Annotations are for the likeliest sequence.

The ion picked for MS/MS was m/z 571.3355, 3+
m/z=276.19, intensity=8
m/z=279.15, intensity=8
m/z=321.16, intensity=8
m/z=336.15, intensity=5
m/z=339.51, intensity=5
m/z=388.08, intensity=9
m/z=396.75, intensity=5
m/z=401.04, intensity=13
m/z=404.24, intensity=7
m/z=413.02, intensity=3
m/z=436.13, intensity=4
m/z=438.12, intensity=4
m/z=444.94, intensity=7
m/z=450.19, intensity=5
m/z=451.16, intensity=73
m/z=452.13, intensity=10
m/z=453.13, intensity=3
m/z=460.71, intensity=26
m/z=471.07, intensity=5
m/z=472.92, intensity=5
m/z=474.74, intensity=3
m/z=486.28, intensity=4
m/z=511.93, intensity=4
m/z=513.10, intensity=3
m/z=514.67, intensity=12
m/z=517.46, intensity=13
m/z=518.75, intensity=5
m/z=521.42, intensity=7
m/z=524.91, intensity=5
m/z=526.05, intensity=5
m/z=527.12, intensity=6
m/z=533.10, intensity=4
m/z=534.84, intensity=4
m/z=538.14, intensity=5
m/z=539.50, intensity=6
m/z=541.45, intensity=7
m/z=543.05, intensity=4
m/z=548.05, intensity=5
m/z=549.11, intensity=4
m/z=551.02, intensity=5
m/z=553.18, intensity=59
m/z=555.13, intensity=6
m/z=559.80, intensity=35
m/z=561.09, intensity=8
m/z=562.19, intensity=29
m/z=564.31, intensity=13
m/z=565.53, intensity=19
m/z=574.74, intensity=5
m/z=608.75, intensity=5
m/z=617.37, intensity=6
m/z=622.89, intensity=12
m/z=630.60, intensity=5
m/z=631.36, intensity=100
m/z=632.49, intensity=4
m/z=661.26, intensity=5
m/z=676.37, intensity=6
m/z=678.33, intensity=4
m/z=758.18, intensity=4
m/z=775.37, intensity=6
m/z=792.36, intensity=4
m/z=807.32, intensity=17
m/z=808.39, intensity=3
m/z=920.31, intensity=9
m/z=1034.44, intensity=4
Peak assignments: 451.16: y1, 564.31: y2, 678.33: y3, 792.36: y4, 396.75: y4²⁺, 518.75: y6²⁺, 676.37: b3, 807.32: b4, 920.31: b5, 460.71: b5²⁺, 1034.44: b6, 517.46: b6²⁺, 631.36: b8²⁺, 565.53: parent-H2O³⁺, 452.13: y1 iso1, 808.39: b4 iso1
Call: [+304.2071]-EIEMLNNLK[+304.2071] (0.90)
Modifications: a TMTpro tag on the N-terminus and a TMTpro tag on K9; Calculated mass: 1710.9835 Da; Neutral mass: 1710.985 Da; Order not fixed by the main ion series: E1-E3

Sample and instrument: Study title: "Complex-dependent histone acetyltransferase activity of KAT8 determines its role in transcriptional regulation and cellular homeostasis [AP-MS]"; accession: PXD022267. The sample was obtained from Homo sapiens. Experimental condition: strain: THP-1; material: cells, anti-FLAG immunoprecipitate; treatment: anti-FLAG pull-down; mixed bait: parental, FLAG-KANSL2, FLAG-KANSL3, FLAG-KAT8. The proteins were cleaved with trypsin. The instrument was Orbitrap Fusion Lumos, and the fragmentation method was CID. Low-resolution MS/MS; allow 0.5 m/z on fragment masses.